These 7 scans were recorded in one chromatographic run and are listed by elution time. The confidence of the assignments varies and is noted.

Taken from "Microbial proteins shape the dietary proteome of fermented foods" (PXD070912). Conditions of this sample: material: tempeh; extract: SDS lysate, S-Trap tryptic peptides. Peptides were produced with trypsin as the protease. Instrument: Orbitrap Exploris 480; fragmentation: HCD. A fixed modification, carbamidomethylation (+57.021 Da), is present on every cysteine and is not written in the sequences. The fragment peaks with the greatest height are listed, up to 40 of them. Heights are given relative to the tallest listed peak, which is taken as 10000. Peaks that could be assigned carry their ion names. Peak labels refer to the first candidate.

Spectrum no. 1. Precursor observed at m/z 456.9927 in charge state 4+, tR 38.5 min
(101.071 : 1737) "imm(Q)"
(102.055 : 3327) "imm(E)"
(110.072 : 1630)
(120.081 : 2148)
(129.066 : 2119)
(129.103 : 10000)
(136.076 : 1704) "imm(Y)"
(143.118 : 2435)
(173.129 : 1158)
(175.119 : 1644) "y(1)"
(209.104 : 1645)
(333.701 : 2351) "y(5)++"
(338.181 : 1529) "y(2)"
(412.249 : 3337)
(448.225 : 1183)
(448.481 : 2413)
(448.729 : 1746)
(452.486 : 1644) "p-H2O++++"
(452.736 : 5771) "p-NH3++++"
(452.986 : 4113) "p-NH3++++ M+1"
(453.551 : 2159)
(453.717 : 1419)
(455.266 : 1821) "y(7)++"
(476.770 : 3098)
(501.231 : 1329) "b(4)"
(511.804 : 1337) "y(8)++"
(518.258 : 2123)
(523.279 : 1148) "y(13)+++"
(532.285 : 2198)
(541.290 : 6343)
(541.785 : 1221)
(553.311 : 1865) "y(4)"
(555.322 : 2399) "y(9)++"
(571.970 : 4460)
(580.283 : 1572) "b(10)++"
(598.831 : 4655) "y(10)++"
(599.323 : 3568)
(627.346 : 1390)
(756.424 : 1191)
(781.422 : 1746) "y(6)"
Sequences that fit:
* KENEQSSLKDISKYR	very high
Modified residues: none; Formula: C77H129N23O28; Order taken from the database: K1-E2, N3-E4, S12-K13

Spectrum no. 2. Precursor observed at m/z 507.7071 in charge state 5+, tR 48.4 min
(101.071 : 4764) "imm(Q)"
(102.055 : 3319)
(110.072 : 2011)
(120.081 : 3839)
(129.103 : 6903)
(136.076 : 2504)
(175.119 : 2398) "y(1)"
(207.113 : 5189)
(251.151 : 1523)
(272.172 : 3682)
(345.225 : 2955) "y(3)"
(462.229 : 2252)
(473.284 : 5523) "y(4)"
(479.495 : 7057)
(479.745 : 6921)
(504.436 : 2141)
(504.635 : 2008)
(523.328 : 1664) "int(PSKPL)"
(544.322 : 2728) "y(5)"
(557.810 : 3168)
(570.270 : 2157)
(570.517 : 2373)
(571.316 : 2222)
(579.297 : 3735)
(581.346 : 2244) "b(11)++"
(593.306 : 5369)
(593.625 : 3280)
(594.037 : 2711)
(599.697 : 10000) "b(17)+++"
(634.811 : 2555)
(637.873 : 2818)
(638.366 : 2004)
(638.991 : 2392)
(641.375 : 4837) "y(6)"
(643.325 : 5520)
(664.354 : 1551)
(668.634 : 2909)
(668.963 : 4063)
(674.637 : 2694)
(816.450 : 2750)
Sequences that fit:
* KAPAQQIKPAQLPSKPLPPAQAVR	high
Modified residues: none; Formula: C115H196N34O30; Order taken from the database: K1-Q11, L12-L17, A22-V23

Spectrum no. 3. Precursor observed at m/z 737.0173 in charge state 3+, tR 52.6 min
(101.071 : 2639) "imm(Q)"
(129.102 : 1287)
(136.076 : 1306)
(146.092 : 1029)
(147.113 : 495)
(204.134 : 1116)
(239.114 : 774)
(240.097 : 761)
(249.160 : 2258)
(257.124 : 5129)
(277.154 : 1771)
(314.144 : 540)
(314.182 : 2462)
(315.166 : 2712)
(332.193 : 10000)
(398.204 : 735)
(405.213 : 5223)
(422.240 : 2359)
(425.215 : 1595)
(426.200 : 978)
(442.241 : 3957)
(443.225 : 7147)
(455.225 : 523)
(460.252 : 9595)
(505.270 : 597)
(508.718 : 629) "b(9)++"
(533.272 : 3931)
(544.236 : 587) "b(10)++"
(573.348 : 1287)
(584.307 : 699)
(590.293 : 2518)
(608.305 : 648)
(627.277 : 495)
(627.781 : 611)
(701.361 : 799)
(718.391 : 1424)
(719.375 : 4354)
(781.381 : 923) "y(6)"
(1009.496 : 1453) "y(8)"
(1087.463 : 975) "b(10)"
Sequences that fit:
* SGEERAQEEAIDIDESKFR	low

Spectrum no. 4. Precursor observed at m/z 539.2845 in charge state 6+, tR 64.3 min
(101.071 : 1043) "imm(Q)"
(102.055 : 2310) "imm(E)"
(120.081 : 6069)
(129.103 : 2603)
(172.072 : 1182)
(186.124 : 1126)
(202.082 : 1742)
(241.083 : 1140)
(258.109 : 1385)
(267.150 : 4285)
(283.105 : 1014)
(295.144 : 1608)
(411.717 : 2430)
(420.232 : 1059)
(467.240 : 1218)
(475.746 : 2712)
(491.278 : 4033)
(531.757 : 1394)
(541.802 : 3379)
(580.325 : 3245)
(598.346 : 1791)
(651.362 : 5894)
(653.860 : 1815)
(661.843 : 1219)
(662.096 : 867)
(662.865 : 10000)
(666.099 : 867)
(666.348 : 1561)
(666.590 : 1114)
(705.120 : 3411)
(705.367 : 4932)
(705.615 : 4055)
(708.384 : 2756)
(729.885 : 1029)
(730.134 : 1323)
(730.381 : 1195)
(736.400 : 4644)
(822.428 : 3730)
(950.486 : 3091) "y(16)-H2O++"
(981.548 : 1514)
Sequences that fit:
* ISNVGVEQDKGVSVKDYLVDKLRPGDEDR	low

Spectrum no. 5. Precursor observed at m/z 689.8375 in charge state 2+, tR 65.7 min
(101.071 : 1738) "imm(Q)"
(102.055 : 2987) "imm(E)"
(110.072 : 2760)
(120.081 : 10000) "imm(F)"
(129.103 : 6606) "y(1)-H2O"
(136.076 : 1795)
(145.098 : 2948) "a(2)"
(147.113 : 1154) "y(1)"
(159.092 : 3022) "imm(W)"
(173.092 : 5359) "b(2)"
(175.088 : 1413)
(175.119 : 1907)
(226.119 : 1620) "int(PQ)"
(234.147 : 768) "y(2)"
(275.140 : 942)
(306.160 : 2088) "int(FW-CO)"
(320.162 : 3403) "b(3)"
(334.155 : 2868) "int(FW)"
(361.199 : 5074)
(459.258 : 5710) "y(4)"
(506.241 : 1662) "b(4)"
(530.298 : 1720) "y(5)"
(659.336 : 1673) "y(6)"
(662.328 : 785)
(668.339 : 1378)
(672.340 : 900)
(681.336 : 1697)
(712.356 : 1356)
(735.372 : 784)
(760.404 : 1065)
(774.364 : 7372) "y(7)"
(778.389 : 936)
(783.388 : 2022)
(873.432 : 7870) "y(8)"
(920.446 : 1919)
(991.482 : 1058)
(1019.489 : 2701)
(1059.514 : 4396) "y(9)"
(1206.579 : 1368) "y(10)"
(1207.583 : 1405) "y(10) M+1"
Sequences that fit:
* TAFWVDEAPQSK	very high
Modified residues: none; Formula: C63H91N15O20; Order taken from the database: T1-A2, P9-Q10

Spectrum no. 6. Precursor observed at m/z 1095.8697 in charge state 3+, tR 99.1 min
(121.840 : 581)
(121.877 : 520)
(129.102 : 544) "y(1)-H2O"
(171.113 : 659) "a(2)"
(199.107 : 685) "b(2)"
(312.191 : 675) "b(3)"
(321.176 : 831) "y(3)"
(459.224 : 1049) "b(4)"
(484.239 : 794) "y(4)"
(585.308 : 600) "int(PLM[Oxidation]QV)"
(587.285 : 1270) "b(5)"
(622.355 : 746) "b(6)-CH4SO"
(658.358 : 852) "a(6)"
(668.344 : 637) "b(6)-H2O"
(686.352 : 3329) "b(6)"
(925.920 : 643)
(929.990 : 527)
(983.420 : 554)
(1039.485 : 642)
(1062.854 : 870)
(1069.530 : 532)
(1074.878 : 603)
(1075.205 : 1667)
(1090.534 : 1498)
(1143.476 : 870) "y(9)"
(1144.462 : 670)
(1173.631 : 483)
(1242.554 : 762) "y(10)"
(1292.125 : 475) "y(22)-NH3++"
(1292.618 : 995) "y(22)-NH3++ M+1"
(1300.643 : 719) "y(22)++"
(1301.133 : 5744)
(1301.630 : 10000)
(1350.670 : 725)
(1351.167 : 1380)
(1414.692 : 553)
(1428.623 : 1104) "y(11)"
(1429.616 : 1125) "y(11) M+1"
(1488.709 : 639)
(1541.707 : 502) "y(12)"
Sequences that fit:
* TPLM[Oxidation]QVPVLVDLNGNHLWVNCEQQYSSK	high
Modified residues: oxidation on M4; Formula: C144H225N39O45S2; Order taken from the database: T1-P2, P7-H16, N20-Q24, S26-K28

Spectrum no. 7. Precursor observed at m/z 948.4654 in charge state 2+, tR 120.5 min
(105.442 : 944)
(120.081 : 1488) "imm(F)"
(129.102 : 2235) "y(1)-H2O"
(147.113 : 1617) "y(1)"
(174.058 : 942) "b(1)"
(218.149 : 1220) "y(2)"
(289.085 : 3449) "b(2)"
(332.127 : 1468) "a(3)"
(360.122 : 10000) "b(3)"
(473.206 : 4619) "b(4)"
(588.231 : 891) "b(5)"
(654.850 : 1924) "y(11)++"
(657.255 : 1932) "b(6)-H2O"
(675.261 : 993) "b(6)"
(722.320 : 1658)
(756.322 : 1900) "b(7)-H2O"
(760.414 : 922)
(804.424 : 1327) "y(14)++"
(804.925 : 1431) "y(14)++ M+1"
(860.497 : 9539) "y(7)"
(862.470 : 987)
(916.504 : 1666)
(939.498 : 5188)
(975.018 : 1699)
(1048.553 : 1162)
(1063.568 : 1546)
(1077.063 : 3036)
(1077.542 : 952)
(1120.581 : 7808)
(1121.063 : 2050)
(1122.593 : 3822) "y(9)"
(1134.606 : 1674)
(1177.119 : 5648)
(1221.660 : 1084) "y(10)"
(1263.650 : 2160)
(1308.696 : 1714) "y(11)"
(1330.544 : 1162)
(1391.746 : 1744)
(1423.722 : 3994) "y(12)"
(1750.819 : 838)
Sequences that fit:
* [Acetyl]-MDAIDSVFDPLREFAK	very high
Modified residues: acetylation on the N-terminus; Formula: C85H130N20O27S; Order taken from the database: F8-D9, P10-F14